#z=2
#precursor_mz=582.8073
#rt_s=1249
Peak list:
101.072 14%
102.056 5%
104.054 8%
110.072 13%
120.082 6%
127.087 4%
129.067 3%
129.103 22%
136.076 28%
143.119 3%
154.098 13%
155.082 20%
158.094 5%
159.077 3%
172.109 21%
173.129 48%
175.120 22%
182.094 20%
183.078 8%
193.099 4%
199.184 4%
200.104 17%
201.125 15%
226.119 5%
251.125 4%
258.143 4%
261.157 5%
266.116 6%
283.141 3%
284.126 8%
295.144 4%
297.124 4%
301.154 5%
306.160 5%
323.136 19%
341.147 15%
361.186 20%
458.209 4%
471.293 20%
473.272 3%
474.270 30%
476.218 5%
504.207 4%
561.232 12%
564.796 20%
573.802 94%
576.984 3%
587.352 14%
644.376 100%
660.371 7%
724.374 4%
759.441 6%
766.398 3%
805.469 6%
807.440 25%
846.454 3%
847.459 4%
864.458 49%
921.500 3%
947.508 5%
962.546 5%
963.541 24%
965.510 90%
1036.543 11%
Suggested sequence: QATGYGLLGER
How sure: 99%
Close rivals: none
Modified residues: none | Elemental formula: C50H81N15O17 | Precursor error: +5.6 ppm | Share of listed intensity explained: 65% | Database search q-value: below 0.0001
Fragment ions: 644.376: y6, 573.802: precursor-18^2, 965.510: y9, 864.458: y8, 474.270: y4, 136.076: Imm-Y, 807.440: y7, 175.120: y1, 172.109: a2, 182.094: b2-18, 361.186: y3, 200.104: b2, 341.147: b4-17, 101.072: a1, 587.352: y5, 561.232: b6-17, 1036.543: y10, 183.078: b2-17, 284.126: b3-17, 158.094: y1-17, 947.508: y9-18, 301.154: b3, 102.056: Imm-E, 504.207: b5-17, 159.077: int(TG), 846.454: y8-18, 283.141: b3-18

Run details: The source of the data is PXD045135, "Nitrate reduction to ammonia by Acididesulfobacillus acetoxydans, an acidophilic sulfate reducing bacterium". Species of origin: Acididesulfobacillus acetoxydans. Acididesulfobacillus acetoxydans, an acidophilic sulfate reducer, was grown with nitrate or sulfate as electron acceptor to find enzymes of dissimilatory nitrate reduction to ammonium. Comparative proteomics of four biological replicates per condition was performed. The peptides come from proteins digested with trypsin. Instrument: Orbitrap Exploris 480 (fragmentation by HCD).